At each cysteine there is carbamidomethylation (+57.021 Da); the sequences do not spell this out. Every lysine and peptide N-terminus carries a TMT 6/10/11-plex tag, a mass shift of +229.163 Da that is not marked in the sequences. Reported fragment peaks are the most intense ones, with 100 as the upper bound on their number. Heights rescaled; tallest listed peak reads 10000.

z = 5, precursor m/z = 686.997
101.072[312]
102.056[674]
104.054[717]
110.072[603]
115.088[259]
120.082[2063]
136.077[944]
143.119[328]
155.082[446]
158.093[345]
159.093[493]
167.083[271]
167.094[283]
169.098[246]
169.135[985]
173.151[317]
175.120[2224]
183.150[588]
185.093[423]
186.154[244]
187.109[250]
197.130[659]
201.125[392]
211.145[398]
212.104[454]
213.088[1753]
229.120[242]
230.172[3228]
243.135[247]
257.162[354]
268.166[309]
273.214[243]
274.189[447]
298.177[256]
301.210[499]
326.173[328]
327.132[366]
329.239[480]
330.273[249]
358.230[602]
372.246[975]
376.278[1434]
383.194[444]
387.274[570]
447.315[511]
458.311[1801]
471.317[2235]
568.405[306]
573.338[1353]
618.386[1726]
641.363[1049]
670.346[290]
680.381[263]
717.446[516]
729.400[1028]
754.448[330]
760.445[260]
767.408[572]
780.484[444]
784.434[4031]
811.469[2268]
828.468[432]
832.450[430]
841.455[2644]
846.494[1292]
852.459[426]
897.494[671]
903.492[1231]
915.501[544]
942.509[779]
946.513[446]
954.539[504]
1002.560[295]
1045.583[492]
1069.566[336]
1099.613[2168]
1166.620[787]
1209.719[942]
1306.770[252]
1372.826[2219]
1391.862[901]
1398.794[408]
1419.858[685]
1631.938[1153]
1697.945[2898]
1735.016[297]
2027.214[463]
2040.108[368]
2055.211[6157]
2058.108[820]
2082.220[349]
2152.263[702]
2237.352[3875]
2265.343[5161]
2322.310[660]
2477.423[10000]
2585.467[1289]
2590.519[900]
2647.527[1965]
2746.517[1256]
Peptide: AAVFVEPGRIELADKPIPDIGPNDALVR
ID confidence: 0.99
Other possibilities: n/a
Calculated mass: 3429.9390 Da
Backbone bonds with an ion: 20 of 27
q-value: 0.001
Organism: Cupriavidus necator
Assignments: 102.056 imm(E) | 120.082 imm(F) | 155.082 internal PG | 158.093 y1-NH3 | 175.120 y1 | 183.150 internal PI-CO | 185.093 internal PD-CO | 201.125 internal VE-CO | 211.145 internal PI | 212.104 internal PN | 213.088 internal PD | 229.120 internal VE | 230.172 cleaved tag | 243.135 internal IE | 257.162 y2-NH3 | 268.166 internal IGP | 273.214 a1 | 274.189 y2 | 301.210 b1 | 326.173 internal VEP | 327.132 internal PND | 372.246 b2 | 383.194 internal VEPG | 387.274 y3 | 458.311 y4 | 471.317 b3 | 568.405 internal KPI | 573.338 y5 | 618.386 b4 | 670.346 y6-NH3 | 717.446 b5 | 767.408 y7-NH3 | 784.434 y7 | 841.455 y8 | 846.494 b6 | 954.539 y9 | 1069.566 y10 | 1166.620 y11 | 1398.794 b11 | 1697.945 b14 | 2027.214 a15 | 2055.211 b15 | 2152.263 b16 | 2237.352 a17 | 2265.343 b17 | 2477.423 b19 | 2585.467 y22 | 2590.519 b20 | 2647.527 b21

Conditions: The sample was sourced from Cupriavidus necator H16. Sample details: strain: H16; material: cells. For digestion, trypsin was used. Instrument | Q Exactive. Fragments with a clear isotope pattern were recalculated as singly charged ions.